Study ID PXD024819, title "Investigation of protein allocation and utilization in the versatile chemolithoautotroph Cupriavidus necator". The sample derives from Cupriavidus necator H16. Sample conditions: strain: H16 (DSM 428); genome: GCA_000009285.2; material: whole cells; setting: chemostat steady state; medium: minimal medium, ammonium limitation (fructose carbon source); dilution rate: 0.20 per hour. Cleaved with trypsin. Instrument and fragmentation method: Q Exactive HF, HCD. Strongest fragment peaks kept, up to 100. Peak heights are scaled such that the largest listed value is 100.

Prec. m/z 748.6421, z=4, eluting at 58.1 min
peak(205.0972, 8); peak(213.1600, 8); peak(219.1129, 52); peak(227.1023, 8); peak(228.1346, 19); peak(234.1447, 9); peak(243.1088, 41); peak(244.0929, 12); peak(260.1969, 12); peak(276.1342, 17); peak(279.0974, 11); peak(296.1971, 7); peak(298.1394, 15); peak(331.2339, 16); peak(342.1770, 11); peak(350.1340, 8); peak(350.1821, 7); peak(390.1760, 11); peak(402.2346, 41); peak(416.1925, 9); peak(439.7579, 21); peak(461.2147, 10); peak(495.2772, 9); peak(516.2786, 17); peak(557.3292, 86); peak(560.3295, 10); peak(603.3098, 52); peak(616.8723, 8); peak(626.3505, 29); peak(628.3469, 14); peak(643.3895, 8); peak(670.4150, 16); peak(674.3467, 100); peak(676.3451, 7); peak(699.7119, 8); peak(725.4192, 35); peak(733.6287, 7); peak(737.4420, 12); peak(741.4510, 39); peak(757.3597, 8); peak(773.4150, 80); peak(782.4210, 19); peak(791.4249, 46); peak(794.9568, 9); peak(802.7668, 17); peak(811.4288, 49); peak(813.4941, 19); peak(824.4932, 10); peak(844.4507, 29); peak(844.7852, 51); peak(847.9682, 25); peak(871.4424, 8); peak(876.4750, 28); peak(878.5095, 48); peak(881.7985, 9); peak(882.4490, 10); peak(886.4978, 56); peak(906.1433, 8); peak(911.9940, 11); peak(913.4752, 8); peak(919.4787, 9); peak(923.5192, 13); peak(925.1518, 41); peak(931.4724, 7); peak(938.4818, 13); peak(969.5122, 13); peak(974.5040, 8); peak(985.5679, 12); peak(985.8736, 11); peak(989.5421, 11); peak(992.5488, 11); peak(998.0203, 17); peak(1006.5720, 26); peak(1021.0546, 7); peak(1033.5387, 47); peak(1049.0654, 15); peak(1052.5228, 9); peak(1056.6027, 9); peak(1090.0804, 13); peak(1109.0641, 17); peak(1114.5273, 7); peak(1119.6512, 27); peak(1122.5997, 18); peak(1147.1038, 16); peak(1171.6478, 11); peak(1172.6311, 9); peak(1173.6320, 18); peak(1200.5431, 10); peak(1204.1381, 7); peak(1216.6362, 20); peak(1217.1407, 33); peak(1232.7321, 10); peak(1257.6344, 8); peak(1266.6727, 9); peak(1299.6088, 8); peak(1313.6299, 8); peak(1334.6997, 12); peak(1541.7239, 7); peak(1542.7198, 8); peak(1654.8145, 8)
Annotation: 260.1969 y2, 331.2339 y3, 557.3292 y5, 670.4150 y6, 741.4510 y7, 878.5095 y8, 439.7579 y8 2+, 1006.5720 y9, 1119.6512 y10, 560.3295 y10 2+, 1232.7321 y11, 616.8723 y11 2+, 737.4420 y14 2+, 794.9568 y15 2+, 923.5192 y17 2+, 1049.0654 y20 2+, 699.7119 y20 3+, 1122.5997 y21 2+, 782.4210 y22 3+, 1216.6362 y23 2+, 811.4288 y23 3+, 844.4507 y24 3+, 906.1433 y26 3+, 925.1518 y27 3+, 219.1129 b2, 276.1342 b3, 461.2147 b5, 989.5421 y9-NH3, 495.2772 y9-NH3 2+, 1200.5431 b13-NH3, 1257.6344 b25-H2O 2+, 243.1088 internal GGQ, 244.0929 internal DAG, 298.1394 internal PEA, 342.1770 internal GGQV, 390.1760 internal FGGQ, 844.7852 y24 3+ iso1, 1217.1407 y23 2+ iso1
Sequence: AFGGQVSTFGGHAWDAGLILQHAIPEALK, almost certain, 99%
Modified residues: none
Formula: C138H207N37O38
Intensity explained: 44%
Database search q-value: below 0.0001
Organism: Cupriavidus necator
Measured neutral mass: 2990.539 Da
Residues whose order the peaks leave open: A1-F2, G4-Q5, G10-H12, A13-W14, A16-L18, P25-E26, L28-K29